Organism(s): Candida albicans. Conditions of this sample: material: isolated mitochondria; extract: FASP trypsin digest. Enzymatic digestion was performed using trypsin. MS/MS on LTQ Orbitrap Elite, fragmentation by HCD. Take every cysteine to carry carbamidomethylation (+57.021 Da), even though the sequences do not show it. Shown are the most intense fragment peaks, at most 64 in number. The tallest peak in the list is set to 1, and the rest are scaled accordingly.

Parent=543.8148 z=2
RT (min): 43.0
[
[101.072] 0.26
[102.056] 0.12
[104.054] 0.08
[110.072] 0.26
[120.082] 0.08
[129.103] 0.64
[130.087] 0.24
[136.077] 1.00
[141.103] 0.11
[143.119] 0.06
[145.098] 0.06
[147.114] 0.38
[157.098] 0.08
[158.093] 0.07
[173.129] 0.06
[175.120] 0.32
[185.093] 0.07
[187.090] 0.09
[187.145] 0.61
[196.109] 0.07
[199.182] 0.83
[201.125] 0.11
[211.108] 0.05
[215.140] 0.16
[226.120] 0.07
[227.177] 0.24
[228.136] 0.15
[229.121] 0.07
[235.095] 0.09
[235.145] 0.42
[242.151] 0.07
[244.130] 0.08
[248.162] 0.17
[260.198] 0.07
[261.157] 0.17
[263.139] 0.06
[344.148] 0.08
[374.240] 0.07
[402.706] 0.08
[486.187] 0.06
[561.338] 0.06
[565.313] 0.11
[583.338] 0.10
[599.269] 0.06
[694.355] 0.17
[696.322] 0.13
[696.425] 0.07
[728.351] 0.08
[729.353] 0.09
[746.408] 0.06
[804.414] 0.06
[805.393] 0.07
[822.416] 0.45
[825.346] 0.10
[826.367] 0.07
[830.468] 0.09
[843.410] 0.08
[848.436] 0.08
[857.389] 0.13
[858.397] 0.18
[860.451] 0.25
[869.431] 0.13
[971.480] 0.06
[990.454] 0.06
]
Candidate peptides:
1) IINNATELAK (highly likely, 90%)
Modifications: none
Chemical formula: C47H83N13O16
Mass error: +6.4 ppm
Matched intensity: 28%
Neutral mass: 1085.615 Da
Assignments:
  147.11 y1
  746.41 y7
  860.45 y8
  227.18 b2
  129.10 y1-H2O
  130.09 y1-NH3
  201.13 y2-NH3
  843.41 y8-NH3
  199.18 a2
  102.06 imm E